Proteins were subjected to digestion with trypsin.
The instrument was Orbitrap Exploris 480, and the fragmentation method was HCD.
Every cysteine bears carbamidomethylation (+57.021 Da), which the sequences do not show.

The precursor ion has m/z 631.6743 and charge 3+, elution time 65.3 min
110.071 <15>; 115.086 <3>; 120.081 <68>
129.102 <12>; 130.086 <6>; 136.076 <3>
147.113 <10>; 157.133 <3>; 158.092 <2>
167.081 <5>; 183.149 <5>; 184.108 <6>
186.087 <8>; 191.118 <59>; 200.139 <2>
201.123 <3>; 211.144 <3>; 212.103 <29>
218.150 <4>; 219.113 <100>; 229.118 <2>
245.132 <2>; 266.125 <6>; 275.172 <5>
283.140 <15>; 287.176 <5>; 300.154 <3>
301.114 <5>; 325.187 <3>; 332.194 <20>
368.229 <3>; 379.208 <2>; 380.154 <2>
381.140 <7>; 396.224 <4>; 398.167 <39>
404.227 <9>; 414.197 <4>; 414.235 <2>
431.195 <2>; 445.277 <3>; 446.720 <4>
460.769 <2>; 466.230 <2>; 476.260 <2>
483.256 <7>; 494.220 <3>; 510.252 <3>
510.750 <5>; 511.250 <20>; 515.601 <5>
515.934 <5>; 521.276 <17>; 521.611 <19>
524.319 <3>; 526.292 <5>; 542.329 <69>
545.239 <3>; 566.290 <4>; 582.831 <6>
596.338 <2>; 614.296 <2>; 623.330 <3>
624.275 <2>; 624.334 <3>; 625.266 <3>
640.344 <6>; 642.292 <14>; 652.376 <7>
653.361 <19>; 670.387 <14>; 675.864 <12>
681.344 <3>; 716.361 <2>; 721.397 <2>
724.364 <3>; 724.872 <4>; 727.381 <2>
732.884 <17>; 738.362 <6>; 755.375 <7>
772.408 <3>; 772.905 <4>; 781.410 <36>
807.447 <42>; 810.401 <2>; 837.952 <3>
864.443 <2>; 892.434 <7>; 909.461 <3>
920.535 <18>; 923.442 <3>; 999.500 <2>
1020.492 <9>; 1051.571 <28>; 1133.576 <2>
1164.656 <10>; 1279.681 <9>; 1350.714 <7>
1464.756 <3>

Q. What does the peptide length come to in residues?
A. 18 residues in total.

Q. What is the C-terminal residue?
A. Residue: lysine (K).

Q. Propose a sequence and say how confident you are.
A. FALPNADIMIHQPLGGAK (firm, 99%)

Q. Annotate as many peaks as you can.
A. 219.113 b2, 542.329 y6, 120.081 Imm-F, 191.118 a2, 807.447 y8, 398.167 internal PNAD, 781.410 b14++, 212.103 internal PN, 1051.571 y10, 332.194 b3, 511.250 internal PNADI, 653.361 y7-NH3, 521.611 y15+++ 13C, 920.535 y9, 521.276 y15+++, 732.884 y14++, 110.071 Imm-H, 283.140 internal PNA, 670.387 y7, 642.292 internal PNADIM, 675.864 y13++, 129.102 y1-H2O, 147.113 y1, 1164.656 y11, 404.227 y8++, 1279.681 y12, 186.087 internal NA, 1350.714 y13, 130.086 y1-NH3, 582.831 y11++, 640.344 y12++, 184.108 internal PN-CO, 266.125 internal HQ, 301.114 internal NAD, 526.292 y10++, 183.149 internal LP-CO, 275.172 y3, 396.224 internal ALPN, 772.905 b14-NH3++, 414.197 internal NADI, 218.150 y2, 724.872 b13++, 445.277 y5, 1464.756 y14, 300.154 internal ADI, 510.252 internal MIHQ, 724.364 y14-NH3++, 211.144 internal LP, 772.408 b14-H2O++, 201.123 y2-NH3, 837.952 y16++, 325.187 internal LPN, 158.092 internal NA-CO, 431.195 internal ADIM, 460.769 y9++, 379.208 internal IHQ, 245.132 internal IM, 476.260 internal IHQP, 229.118 internal DI, 716.361 b13-NH3++, 200.139 y2-H2O